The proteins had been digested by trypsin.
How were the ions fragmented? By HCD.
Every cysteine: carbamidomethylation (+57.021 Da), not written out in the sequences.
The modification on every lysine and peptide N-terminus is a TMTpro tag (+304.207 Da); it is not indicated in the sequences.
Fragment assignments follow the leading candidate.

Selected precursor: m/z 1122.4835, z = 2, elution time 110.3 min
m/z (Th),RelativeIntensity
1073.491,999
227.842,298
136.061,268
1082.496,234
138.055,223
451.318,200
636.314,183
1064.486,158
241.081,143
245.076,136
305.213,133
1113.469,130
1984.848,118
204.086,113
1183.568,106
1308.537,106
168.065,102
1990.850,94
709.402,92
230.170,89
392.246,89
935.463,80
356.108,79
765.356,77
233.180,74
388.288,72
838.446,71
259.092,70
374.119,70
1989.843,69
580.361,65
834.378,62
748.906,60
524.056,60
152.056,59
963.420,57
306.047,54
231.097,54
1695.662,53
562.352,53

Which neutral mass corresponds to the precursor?
2242.952 Da, i.e. (m/z − 1.00728) × 2.

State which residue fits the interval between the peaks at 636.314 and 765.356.
The residue matching the gap of 129.042 is glutamate (E), residue mass 129.043.

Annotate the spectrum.
451.32,y1 +K
580.36,y2 +E
709.40,y3 +E
838.45,y4 +E
1183.57,y7 +TED
392.25,b1 +S
636.31,b3 +ED
765.36,b4 +E
562.35,y2-H2O
935.46,y5-H2O
834.38,b5-H3PO4
963.42,b6-H3PO4
1308.54,b9-H3PO4
1695.66,b12-H3PO4
1073.49,precursor-H3PO4++
1113.47,precursor-H2O++
231.10,int. ET
241.08,int. EE-H2O
245.08,int. ED
259.09,int. EE
356.11,int. EDE-H2O
374.12,int. EDE
305.21,intact tag

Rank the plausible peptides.
SEDES(ph)ETEDEEEK, very high, 98%

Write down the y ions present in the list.
y1, y2, y3, y4 and y7.

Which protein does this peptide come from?
DNA replication licensing factor MCM3 (MCM3, P25205), residues 668 to 680.